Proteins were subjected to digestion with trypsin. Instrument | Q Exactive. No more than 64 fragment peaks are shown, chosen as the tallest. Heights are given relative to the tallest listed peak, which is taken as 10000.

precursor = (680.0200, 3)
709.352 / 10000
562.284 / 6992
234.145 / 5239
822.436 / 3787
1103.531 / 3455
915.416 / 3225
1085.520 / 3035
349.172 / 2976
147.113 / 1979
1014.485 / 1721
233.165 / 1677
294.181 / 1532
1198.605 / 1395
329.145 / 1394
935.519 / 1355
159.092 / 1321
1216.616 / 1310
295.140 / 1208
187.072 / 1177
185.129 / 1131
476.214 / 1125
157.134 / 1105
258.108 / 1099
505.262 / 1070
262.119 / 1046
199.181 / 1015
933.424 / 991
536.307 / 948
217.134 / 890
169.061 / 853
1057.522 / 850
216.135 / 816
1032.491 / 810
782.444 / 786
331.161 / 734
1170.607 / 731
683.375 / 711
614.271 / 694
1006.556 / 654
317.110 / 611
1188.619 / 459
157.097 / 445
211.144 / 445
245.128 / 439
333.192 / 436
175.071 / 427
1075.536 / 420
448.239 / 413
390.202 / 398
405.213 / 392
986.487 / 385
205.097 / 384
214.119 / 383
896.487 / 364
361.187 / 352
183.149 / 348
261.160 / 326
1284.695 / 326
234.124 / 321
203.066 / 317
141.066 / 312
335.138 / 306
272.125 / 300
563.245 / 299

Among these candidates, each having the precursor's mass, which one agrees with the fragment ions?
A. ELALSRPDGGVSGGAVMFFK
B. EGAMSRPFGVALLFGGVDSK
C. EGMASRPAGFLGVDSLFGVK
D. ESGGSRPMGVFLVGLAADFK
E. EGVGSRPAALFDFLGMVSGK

Candidate B. In terms of matched b and y ions, the counts are 2 for A, 16 for B, 2 for C, 2 for D and 2 for E.

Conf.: 0.99
Ions assigned:
- y1+, 147.113
- int. GV, 157.097
- int. AL-CO, 157.134
- b2-H2O+, 169.061
- int. DS-CO, 175.071
- int. AL, 185.129
- b2+, 187.072
- int. DS, 203.066
- int. FG, 205.097
- int. GGV, 214.119
- y2-H2O+, 216.135
- int. PF-CO, 217.134
- int. LF-CO, 233.165
- y2+, 234.145
- int. PF, 245.128
- b3+, 258.108
- int. LF, 261.160
- int. FGG, 262.119
- int. GVD, 272.125
- int. GGVD, 329.145
- y3-H2O+, 331.161
- y3+, 349.172
- int. FGGV, 361.187
- y4+, 448.239
- y5+, 505.262
- y6+, 562.284
- b6-H2O+, 614.271
- y7+, 709.352
- y8+, 822.436
- b9-H2O+, 915.416
- b9+, 933.424
- y9+, 935.519
- y10+, 1006.556
- b10-H2O+, 1014.485
- b10+, 1032.491
- a11+, 1075.536
- b11-H2O+, 1085.520
- b11+, 1103.531
- a12+, 1188.619
- b12-H2O+, 1198.605
- b12+, 1216.616